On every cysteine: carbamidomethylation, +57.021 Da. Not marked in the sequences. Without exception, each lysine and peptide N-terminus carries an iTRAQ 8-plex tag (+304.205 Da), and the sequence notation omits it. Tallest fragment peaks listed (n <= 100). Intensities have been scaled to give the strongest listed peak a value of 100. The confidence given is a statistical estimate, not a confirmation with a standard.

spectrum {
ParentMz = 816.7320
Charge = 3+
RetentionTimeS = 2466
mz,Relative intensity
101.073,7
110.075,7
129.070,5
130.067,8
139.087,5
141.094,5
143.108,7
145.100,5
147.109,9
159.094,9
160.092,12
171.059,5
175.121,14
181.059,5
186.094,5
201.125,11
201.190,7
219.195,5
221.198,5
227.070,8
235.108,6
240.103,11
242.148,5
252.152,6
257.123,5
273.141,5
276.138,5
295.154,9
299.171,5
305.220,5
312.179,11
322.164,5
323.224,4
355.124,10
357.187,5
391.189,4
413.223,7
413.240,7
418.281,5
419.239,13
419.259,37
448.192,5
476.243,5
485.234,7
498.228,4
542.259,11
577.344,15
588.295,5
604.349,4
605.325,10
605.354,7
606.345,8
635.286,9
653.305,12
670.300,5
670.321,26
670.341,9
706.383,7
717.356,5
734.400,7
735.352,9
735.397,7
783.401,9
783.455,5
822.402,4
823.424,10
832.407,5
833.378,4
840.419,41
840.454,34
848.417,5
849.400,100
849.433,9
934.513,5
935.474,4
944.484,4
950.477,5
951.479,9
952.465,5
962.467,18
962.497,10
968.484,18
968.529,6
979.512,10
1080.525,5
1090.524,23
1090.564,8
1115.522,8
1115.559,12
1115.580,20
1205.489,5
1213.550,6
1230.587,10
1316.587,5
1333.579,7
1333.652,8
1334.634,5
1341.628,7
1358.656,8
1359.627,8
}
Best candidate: NWEDLQQDFQGIQETHR (prob. 99%)
Formula: C99[13C]7H158N31[15N]O35
Bonds covered: 15 of 16
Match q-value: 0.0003
Measured neutral mass: 2447.174 Da
Peak assignments: {"immonium W": 159.094, "y1": 175.121, "QQ internal": 257.123, "y2-NH3": 295.154, "QGI internal": 299.171, "y2": 312.179, "y3": 413.223, "b1": 419.259, "y8-NH3^2+": 476.243, "DLQQ internal": 485.234, "y4": 542.259, "a2": 577.344, "b2": 605.325, "y5-NH3": 653.305, "y5": 670.321, "a3": 706.383, "b3-NH3": 717.356, "y12-NH3^2+": 735.352, "y6": 783.401, "y7": 840.419, "b4": 849.400, "b5-H2O": 944.484, "y8-H2O": 950.477, "y8-NH3": 951.479, "b5": 962.497, "y8": 968.484, "b6": 1090.564, "y9": 1115.559, "y10-NH3": 1213.550, "y10": 1230.587, "b8-NH3": 1316.587, "b8": 1333.652, "y11-NH3": 1341.628, "y11": 1358.656}

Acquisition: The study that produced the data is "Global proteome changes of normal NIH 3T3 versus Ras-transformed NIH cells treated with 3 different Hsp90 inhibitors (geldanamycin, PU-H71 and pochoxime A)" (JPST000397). Derived from Mus musculus. An isogenic pair of normal and Ras-transformed NIH-3T3 mouse fibroblasts was used to test how three chemically different Hsp90 inhibitors (geldanamycin, PU-H71, pochoxime A) change the proteome, and whether transformed cells are more sensitive. Cells were treated at IC25 doses or with DMSO for 24 h, and the eight conditions were multiplexed with iTRAQ 8-plex in three biological experiments, each fractionated before LC-MS/MS. Enzyme: trypsin. The measurements were made on TripleTOF 5600.